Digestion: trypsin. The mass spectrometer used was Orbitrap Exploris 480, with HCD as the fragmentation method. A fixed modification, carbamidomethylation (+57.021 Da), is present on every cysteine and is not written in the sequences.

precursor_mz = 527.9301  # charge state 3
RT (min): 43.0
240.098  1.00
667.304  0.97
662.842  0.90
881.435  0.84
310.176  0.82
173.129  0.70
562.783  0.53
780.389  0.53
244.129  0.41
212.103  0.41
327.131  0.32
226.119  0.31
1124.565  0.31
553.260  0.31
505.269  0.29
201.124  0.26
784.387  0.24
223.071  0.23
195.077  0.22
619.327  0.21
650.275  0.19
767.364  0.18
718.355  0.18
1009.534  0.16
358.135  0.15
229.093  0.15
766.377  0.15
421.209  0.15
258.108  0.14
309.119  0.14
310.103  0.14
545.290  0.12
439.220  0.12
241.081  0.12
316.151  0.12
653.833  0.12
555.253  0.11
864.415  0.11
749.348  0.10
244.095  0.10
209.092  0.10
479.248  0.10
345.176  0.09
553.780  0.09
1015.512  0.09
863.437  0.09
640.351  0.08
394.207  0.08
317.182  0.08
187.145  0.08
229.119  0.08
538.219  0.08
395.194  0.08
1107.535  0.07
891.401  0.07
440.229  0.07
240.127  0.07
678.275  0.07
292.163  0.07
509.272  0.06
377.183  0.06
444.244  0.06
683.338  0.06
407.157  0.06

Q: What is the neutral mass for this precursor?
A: 1580.768 Da = 3 × (m/z − 1.00728).

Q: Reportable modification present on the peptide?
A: No.

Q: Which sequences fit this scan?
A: EQSLDKTINNEYK (confident, 99%)

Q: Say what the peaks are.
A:
mz,ion
310.18,y2 +YK
439.22,y3 +E
553.26,y4 +N
667.30,y5 +N
780.39,y6 +I
881.44,y7 +T
1009.53,y8 +K
505.27,y8++
1124.57,y9 +D
562.78,y9++
619.33,y10++ +L
662.84,y11++ +S
258.11,b2 +EQ
292.16,y2-H2O
421.21,y3-H2O
650.28,y5-NH3
864.42,y7-NH3
1107.54,y9-NH3
553.78,y9-H2O++
653.83,y11-H2O++
718.36,y12-NH3++
240.10,b2-H2O
241.08,b2-NH3
327.13,b3-H2O
683.34,b6-H2O
784.39,b7-H2O
173.13,internal SL-CO
201.12,internal SL
229.09,internal NN
229.12,internal LD
244.10,internal NE
244.13,internal DK
316.15,internal SLD
345.18,internal DKT
358.14,internal NNE
407.16,internal NEY
444.24,internal SLDK

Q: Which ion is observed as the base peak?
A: m/z 240.098 is assigned as b2-H2O, that is, the first 2 residues (EQ), charge 1+ after loss of water.